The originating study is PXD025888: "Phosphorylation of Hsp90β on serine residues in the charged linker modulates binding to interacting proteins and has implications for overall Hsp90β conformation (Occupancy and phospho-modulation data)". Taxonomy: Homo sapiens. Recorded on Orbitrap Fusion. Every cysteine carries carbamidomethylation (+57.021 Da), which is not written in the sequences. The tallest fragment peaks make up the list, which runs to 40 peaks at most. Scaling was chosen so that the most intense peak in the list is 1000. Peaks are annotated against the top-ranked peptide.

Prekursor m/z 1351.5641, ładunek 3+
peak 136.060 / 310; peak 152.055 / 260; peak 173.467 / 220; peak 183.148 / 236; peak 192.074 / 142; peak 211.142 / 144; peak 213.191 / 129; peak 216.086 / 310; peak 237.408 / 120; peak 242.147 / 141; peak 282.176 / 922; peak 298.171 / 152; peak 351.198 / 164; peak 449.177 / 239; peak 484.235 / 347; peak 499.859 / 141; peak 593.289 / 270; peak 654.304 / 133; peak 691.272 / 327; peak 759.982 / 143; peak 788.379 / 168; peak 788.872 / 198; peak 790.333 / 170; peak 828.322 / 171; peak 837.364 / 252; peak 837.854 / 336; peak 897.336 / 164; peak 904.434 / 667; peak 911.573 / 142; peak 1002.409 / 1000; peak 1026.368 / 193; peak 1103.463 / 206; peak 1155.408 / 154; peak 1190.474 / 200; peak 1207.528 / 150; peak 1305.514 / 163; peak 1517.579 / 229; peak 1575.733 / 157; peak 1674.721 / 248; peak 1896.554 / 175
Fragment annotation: no assignments
Best match: not identified